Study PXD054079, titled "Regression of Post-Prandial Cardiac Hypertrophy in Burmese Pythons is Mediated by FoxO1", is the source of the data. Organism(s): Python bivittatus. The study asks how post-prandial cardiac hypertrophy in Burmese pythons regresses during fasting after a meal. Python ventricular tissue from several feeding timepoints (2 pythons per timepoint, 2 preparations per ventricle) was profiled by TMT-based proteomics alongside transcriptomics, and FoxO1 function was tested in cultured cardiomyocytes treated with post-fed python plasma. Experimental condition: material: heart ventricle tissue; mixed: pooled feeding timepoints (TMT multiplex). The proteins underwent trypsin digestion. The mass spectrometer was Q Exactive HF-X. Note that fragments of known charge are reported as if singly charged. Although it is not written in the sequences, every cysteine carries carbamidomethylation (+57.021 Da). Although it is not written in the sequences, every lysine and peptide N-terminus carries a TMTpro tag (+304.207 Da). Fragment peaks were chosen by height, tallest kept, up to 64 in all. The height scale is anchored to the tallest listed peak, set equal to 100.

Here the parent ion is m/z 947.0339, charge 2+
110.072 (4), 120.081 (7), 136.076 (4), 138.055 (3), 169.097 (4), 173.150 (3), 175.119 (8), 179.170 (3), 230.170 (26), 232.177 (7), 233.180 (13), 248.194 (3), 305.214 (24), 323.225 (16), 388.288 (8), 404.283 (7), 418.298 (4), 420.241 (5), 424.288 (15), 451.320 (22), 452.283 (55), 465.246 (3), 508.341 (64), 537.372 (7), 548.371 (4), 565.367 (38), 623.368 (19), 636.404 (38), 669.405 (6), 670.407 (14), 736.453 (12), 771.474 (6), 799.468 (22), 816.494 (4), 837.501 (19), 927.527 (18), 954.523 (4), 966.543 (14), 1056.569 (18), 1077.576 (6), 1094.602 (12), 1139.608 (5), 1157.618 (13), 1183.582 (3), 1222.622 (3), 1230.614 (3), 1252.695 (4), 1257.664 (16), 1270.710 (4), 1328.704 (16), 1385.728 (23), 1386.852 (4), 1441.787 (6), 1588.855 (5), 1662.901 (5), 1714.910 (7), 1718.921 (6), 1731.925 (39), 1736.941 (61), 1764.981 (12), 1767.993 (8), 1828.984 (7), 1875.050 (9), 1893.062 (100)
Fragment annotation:
y1 451.320
y2 508.341
y3 623.368
y4 736.453
y5 837.501
y6 966.543
y7 1094.602
y8 1257.664
y9 1328.704
y10 1441.787
b1 452.283
b2 565.367
b3 636.404
b4 799.468
b5 927.527
b6 1056.569
b7 1157.618
b8 1270.710
b9 1385.728
y7-NH3 1077.576
b7-H2O 1139.608
b8-H2O 1252.695
a1 424.288
a2 537.372
a4 771.474
p 1893.062
imm F 120.081
imm Y 136.076
whole tag 305.214
Peptide candidates:
  FIAYQETLDGK (confident, 99%)
Modified residues: only the fixed ones | Molecular formula: C75[13C]14H139N15[15N]4O25 | Theoretical neutral mass: 1892.0541 Da | Precursor error: -0.4 ppm | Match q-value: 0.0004 | From protein: HEAT repeat-containing protein 3 (HEATR3, A0A9F5J3D7) | Residues: 599-609 | Measured neutral mass: 1892.053 Da | Residues whose order the peaks leave open: none